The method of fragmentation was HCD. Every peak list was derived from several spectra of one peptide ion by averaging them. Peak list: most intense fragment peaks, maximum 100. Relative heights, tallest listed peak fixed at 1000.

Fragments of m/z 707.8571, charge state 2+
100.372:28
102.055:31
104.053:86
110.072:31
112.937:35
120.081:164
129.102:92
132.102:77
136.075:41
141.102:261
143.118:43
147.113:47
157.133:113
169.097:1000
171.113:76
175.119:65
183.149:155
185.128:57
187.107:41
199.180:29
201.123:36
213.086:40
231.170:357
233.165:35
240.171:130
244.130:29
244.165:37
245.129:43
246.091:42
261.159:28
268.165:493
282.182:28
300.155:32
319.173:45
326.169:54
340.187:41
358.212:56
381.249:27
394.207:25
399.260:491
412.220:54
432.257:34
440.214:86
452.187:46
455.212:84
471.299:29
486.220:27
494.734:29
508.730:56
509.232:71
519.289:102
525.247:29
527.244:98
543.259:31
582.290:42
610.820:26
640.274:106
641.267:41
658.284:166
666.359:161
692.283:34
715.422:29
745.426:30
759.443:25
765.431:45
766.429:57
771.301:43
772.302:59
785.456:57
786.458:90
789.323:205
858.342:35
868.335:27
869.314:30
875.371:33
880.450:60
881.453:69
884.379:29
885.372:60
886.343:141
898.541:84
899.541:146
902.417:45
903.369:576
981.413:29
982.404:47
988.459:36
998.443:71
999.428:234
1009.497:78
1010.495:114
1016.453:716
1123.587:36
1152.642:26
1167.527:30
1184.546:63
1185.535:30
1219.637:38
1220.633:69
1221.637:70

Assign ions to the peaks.
169.097 = PA internal | 1016.453 = b9 | 903.369 = b8 | 268.165 = PAV internal | 399.260 = y4 | 231.170 = y2 | 141.102 = PA-CO internal | 999.428 = b9-NH3 | 789.323 = b7 | 658.284 = b6 | 886.343 = b8-NH3 | 640.274 = b6-H2O | 527.244 = b5 | 440.214 = b4 | 104.053 = imm. M | 132.102 = y1 | 171.113 = AV internal | 998.443 = b9-H2O | 509.232 = b5-H2O | 1184.546 = b11 | 772.302 = b7-NH3 | 326.169 = b3 | 412.220 = a4 | 143.118 = AV-CO internal | 246.091 = MN internal | 641.267 = b6-H2O+i | 213.086 = b2 | 988.459 = a9 | 875.371 = a8 | 543.259 = PLNSM internal | 1185.535 = b11+i | 282.182 = IPA internal | 381.249 = y4-H2O

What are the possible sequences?
DPLNSMMNIPAVL
Posterior probability: 0.99

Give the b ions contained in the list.
b2, b3, b4, b5, b6, b7, b8, b9 and b11.

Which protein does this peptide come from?
NADH-quinone oxidoreductase subunit L (nuoL, P33607), residues 563 to 575.

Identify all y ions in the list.
y1, y2 and y4.

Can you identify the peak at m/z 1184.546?
m/z 1184.546 is due to b11, that is, the first 11 residues (DPLNSMMNIPA), charge 1+.